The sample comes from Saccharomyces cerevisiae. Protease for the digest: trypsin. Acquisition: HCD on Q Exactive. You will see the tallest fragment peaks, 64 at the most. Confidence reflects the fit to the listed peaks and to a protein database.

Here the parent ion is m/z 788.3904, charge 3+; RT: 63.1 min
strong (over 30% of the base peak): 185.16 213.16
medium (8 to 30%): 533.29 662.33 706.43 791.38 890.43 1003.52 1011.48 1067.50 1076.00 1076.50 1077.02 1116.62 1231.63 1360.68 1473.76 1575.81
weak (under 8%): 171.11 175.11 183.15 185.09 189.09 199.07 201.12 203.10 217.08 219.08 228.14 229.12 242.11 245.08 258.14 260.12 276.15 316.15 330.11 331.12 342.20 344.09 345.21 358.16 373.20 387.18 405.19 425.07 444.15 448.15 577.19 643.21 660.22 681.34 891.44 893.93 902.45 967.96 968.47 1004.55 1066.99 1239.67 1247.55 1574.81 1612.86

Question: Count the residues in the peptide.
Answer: Number of residues: 20.

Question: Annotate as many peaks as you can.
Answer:
ion	m/z
y2 +EK	276.15
y3 +E	405.19
y3^2+	203.10
y4 +K	533.29
y5 +E	662.33
y6 +E	791.38
y7 +V	890.43
y8 +L	1003.52
y9 +I	1116.62
y10 +D	1231.63
y11 +E	1360.68
y12 +I	1473.76
y13 +T	1574.81
y15^2+ +ND	902.45
y16^2+ +M	967.96
y17^2+ +S	1011.48
y18^2+ +E	1076.00
b2 +LV	213.16
b3 +E	342.20
b11	1247.55
y2-H2O	258.14
y3-H2O	387.18
y15-NH3^2+	893.93
y18-H2O^2+	1066.99
y18-NH3^2+	1067.50
a2	185.16
int. ES-CO	189.09
int. ES-H2O	199.07
int. VE-CO	201.12
int. ES	217.08
int. SM	219.08
int. VE	229.12
int. ED	245.08
int. VES	316.15
int. NDT	331.12
int. IED	358.16
int. SMND	448.15
y18^2+ isotope	1076.50
y13 isotope	1575.81

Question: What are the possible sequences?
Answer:
- LVESMNDTIEDILVEEKEEK (confidence 99%)

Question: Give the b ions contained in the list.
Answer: b2, b3 and b11.

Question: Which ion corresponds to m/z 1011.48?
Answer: The ion y17^2+ gives the peak at m/z 1011.48; it corresponds to the last 17 residues (SMNDTIEDILVEEKEEK), charge 2+.

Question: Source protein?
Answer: ATP-dependent RNA helicase DRS1 (DRS1, P32892), residues 627 to 646.